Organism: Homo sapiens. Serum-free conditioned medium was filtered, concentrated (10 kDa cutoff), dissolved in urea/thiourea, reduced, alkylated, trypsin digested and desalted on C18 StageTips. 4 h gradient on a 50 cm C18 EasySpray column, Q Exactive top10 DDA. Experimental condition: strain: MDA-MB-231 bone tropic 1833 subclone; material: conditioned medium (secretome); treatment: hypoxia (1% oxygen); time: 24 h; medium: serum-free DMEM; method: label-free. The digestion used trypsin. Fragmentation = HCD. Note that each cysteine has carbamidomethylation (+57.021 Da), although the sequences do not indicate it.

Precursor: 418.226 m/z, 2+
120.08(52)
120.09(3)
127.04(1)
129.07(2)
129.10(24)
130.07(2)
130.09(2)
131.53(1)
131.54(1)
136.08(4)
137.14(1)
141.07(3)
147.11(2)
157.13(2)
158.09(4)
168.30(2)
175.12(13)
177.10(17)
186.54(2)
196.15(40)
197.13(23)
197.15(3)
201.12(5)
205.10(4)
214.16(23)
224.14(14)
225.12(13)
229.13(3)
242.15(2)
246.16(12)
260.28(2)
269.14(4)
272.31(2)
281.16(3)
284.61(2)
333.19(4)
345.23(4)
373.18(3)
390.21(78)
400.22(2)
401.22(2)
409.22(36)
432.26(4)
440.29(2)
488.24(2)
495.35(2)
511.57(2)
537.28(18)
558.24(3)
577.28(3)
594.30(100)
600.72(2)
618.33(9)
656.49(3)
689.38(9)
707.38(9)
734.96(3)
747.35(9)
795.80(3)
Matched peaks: y1 +R = 175.12; y2 +A = 246.16; y3 +S = 333.19; y4 +G = 390.21; y5 +F = 537.28; y5++ = 269.14; y6 +G = 594.30; y7 +L = 707.38; b2 +QL = 242.15; y1-NH3 = 158.09; y2-NH3 = 229.13; y4-NH3 = 373.18; y6-NH3 = 577.28; y7-H2O = 689.38; b2-H2O = 224.14; b2-NH3 = 225.12; b3-H2O = 281.16; a2 = 214.16; precursor-H2O++ = 409.22; int GF-CO = 177.10; int GF = 205.10; imm F = 120.08
Best match: QLGFGSAR (very high)
Modified residues: none
Monoisotopic mass: 834.4348 Da
Intensity explained: 70%
Cleavages seen: 7 of 7
Species: Homo sapiens
Order not fixed by the main ion series: none